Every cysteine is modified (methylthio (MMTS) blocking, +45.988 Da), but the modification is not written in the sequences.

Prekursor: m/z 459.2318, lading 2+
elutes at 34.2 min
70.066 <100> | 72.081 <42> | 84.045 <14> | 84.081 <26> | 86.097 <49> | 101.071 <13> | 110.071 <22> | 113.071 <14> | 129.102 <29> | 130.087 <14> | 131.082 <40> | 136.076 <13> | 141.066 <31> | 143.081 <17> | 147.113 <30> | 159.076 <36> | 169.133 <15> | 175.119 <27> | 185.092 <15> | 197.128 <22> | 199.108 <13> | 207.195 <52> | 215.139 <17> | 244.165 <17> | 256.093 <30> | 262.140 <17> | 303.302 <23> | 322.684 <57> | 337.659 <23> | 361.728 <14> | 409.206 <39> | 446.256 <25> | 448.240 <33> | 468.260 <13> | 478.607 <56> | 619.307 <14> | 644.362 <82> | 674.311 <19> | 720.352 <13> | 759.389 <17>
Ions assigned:
70.07	immonium P
72.08	immonium V
84.08	immonium K-17
129.10	y1-18
130.09	y1-17
131.08	a2
141.07	b2-18
147.11	y1
159.08	b2
169.13	int(PV-28)
197.13	int(PV)
256.09	b3-18
262.14	y2
322.68	y6^2
448.24	y4
644.36	y6
759.39	y7
Best hit: ASDPVSVDK, probability 99%
Modified residues: none
Chemical formula: C38H64N10O16
Calculated monoisotopic mass: 916.4502 Da
Share of listed intensity explained: 54%
Bond coverage: 5 of 8
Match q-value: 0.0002
Protein: Activity-dependent neuroprotector homeobox protein 2 (Adnp2, Q8CHC8)
Taxon: Mus musculus
Measured neutral mass: 916.449 Da
Order taken from the database: A1-S2, P4-V5, S6-V7

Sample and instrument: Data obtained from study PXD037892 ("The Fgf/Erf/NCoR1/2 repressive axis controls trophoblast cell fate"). The biological source of the sample is Mus musculus. Anti-FLAG M2 co-immunoprecipitation from nuclear extracts of Tbl1x-3xFlag trophoblast stem cells; on-bead trypsin/LysC digestion; nano RSLC coupled to Orbitrap Fusion Lumos or Q Exactive HF. Recorded for this sample: strain: TSGFP trophoblast stem cell line; material: trophoblast stem cells; genotype: Tbl1x-3xFlag overexpression; treatment: PD0325901; dose: 3 µM; extract: anti-FLAG co-immunoprecipitation of nuclear extract, on-bead digest; method: Q Exactive HF. Protein cleavage by trypsin. Note that fragmentation was by HCD.